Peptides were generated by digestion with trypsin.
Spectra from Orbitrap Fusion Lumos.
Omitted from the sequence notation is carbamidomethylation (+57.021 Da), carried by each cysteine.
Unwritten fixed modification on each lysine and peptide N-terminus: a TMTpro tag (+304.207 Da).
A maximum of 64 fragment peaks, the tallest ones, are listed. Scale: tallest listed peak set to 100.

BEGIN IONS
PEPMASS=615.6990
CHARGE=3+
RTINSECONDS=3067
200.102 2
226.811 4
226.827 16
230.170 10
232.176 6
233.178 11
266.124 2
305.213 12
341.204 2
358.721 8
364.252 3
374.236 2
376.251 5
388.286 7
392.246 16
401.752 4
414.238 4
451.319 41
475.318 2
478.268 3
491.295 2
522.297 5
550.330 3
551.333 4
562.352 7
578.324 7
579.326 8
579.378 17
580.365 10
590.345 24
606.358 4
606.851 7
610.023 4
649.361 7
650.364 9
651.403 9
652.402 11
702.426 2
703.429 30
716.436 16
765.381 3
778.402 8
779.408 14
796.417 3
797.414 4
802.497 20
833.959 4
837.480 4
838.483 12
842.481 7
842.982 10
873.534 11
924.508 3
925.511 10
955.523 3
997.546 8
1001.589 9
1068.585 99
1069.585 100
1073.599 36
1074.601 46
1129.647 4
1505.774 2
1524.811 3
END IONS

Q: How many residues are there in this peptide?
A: Number of residues: 11.

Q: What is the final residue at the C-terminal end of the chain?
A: Lysine, i.e. K.

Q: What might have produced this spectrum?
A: AVDLVAQQHQK (confidence 99%)

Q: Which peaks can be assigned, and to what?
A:
- 305.213: intact tag
- 358.721: y_3++
- 376.251: b_1
- 414.238: y_4-NH3++
- 451.319: y_1
- 475.318: b_2
- 478.268: y_5-NH3++
- 522.297: y_6++
- 562.352: a_3
- 579.378: y_2
- 590.345: b_3
- 610.023: parent-NH3+++
- 703.429: b_4
- 716.436: y_3
- 802.497: b_5
- 873.534: b_6
- 955.523: y_5-NH3
- 1001.589: b_7
- 1129.647: b_8

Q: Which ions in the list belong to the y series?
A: y1, y2, y3 and y6.

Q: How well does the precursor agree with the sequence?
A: Against the calculated m/z of 615.6995, the error is -0.7 ppm.

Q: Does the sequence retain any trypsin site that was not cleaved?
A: No.